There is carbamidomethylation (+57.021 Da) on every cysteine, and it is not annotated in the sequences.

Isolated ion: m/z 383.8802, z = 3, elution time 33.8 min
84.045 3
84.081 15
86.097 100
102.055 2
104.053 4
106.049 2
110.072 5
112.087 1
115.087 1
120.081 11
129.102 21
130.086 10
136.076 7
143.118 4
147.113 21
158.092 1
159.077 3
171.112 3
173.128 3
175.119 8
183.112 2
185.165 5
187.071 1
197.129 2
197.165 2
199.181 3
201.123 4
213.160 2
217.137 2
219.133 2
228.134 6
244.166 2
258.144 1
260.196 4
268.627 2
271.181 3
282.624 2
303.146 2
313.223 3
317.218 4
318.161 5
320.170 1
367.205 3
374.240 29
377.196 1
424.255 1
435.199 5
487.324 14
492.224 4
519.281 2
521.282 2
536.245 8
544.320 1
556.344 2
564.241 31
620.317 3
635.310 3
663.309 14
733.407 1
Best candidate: YRDEVLGGLK
Posterior probability: 99%
Also possible: none
Matched intensity: 78% | Bond coverage: 8 of 9 | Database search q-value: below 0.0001 | Observed mass: 1148.619 Da | Order taken from the database: Y1-R2
Assigned peaks:
84.045 3 Imm-E-H2O
84.081 15 Imm-K-NH3
86.097 100 Imm-L/I
102.055 2 Imm-E
104.053 4 ?
106.049 2 ?
110.072 5 ?
112.087 1 Imm-R-NH3
115.087 1 ?
120.081 11 ?
129.102 21 y1-H2O
130.086 10 y1-NH3
136.076 7 Imm-Y
143.118 4 LG-CO internal
147.113 21 y1
158.092 1 ?
159.077 3 ?
171.112 3 LG internal
173.128 3 ?
175.119 8 ?
183.112 2 ?
185.165 5 VL-CO internal
187.071 1 ?
197.129 2 ?
197.165 2 ?
199.181 3 ?
201.123 4 ?
213.160 2 VL internal
217.137 2 ?
219.133 2 ?
228.134 6 LGG internal
244.166 2 y5++
258.144 1 ?
260.196 4 y2
268.627 2 ?
271.181 3 ?
282.624 2 b4++
303.146 2 b2-NH3
313.223 3 ?
317.218 4 y3
318.161 5 ?
320.170 1 b2
367.205 3 ?
374.240 29 y4
377.196 1 ?
424.255 1 ?
435.199 5 b3
487.324 14 y5
492.224 4 ?
519.281 2 ?
521.282 2 ?
536.245 8 a4
544.320 1 ?
556.344 2 ?
564.241 31 b4
620.317 3 ?
635.310 3 a5
663.309 14 b5
733.407 1 ?

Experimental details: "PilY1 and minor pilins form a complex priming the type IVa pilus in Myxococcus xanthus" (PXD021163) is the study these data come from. The sample originates from Myxococcus xanthus DK 1622. Peptides were produced with trypsin as the protease. What were the spectra measured on? Q Exactive.